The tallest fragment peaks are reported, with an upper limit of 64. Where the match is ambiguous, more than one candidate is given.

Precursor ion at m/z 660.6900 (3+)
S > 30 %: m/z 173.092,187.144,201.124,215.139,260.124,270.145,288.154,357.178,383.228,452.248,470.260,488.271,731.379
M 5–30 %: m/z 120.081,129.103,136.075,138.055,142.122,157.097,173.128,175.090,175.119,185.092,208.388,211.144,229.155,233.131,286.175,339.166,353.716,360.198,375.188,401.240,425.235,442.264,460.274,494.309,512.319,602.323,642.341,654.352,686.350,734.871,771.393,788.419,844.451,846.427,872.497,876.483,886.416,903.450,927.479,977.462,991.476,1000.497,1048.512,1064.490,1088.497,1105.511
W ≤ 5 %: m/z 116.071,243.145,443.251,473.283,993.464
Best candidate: GVNKLPPPSVM[+15.9949]IEEINAR
Confidence: confident
Elemental formula: C86H146N24O27S
Calculated monoisotopic mass: 1979.0510 Da
Precursor error: -1.4 ppm
Explained intensity: 16%
Backbone bonds with an ion: 9 of 17
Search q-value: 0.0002
Protein: Flavin-containing monooxygenase 1 (FMO1, Q01740)
Residues: 395-412
Protein's organism: Homo sapiens
Measured neutral mass: 1979.048 Da
Peaks accounted for: 175.119 -> y1 +R, 360.198 -> y3 +NA, 473.283 -> y4 +I, 602.323 -> y5 +E, 844.451 -> y7 +IE, 686.350 -> y12++, 734.871 -> y13++ +P, 157.097 -> b2 +GV, 512.319 -> b5 +NKL, 353.716 -> b7++ +PP, 357.178 -> y6-H2O++, 654.352 -> y12-CH4SO++, 494.309 -> b5-H2O, 872.497 -> b9-H2O, 129.103 -> a2, 243.145 -> a3

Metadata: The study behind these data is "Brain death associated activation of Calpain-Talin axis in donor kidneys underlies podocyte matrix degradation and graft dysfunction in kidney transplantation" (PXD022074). The biological material was derived from Homo sapiens. Experimental condition: run type: fraction series; material: kidney cortex biopsy, pooled; fraction: gel slice 13. enzyme=trypsin. Analysis was carried out on Q Exactive HF.